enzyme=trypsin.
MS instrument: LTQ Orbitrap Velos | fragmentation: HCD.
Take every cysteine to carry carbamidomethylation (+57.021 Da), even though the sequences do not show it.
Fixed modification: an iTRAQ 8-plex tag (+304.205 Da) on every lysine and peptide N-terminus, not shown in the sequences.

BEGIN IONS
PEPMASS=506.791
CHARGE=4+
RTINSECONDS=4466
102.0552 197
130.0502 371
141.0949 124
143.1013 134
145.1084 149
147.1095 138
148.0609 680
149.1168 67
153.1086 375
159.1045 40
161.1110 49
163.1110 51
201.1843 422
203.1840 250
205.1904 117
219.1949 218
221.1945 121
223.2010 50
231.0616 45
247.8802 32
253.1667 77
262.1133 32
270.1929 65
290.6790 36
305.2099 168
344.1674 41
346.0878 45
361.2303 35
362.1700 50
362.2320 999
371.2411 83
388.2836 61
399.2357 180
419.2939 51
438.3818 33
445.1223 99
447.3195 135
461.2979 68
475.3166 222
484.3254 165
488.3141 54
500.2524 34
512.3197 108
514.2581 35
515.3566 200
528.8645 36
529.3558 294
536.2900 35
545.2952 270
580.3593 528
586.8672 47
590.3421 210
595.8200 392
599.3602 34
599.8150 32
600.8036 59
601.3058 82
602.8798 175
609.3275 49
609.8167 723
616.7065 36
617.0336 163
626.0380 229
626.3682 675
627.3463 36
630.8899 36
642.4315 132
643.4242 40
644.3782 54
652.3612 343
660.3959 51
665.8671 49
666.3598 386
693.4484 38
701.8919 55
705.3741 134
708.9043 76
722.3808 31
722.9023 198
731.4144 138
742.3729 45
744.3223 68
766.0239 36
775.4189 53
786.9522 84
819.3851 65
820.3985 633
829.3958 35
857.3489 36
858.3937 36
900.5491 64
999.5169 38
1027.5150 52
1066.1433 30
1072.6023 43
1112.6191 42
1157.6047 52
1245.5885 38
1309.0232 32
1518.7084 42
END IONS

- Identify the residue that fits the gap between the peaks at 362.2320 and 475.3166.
  Here the gap is 113.0846, a match for leucine or isoleucine (L/I) with its residue mass of 113.0841.

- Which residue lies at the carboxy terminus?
  E (glutamate).

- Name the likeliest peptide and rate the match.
  GLDDDLRELLKE, probability 99%

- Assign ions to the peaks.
    102.0552 E immonium
  130.0502 y1-H2O
  148.0609 y1
  231.0616 int DD
  270.1929 int LR
  290.6790 y2²⁺
  305.2099 cleaved tag
  346.0878 int DDD
  362.2320 b1
  399.2357 int LRE
  447.3195 a2
  475.3166 b2
  500.2524 int DDLR
  512.3197 int LREL
  514.2581 int DLRE
  536.2900 b7-H2O²⁺
  545.2952 b7²⁺
  580.3593 y2
  590.3421 b3
  600.8036 b8-H2O²⁺
  601.3058 b8-NH3²⁺
  602.8798 y7²⁺
  609.8167 b8²⁺
  626.3682 b11³⁺
  660.3959 y8²⁺
  666.3598 b9²⁺
  693.4484 y3
  705.3741 b4
  708.9043 y9-H2O²⁺
  722.9023 b10²⁺
  775.4189 y10²⁺
  820.3985 b5

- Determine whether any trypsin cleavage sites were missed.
  Cleavage did not occur after R7 and K11; the total is 2.

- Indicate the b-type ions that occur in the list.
  b1, b2, b3, b4, b5, b7, b8, b9, b10 and b11.